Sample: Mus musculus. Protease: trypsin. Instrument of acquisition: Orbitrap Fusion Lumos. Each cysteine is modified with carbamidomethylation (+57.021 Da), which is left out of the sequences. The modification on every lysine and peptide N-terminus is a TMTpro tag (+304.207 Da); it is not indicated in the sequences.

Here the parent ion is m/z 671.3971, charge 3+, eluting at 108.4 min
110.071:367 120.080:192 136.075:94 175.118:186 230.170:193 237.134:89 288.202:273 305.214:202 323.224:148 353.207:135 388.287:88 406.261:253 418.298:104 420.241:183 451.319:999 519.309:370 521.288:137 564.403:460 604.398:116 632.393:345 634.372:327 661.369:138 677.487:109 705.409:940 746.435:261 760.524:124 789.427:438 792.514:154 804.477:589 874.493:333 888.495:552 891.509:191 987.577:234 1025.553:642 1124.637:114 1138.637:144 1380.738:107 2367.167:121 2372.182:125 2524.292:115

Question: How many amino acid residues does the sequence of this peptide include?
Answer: Peptide length = 13 residues.

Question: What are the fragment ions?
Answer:
tag ion: 305.214
y1: 451.319
b2: 521.288
y2: 564.403
b3: 634.372
y3: 677.487
b4: 705.409
y4: 792.514
b5: 804.477
b6: 891.509

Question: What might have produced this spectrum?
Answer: SELAVSSELDLLK
Estimated probability: 99%
Also possible: none found

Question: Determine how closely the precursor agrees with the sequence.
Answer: m/z (calc) = 671.3972; error = -0.2 ppm.

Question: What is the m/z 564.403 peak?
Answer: The signal at m/z 564.403 corresponds to y2, namely the last 2 residues (LK), charge 1+.

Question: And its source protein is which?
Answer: Galectin-3-binding protein (Lgals3bp, Q07797), residues 311 to 323.

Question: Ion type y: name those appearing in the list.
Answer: y1, y2, y3 and y4.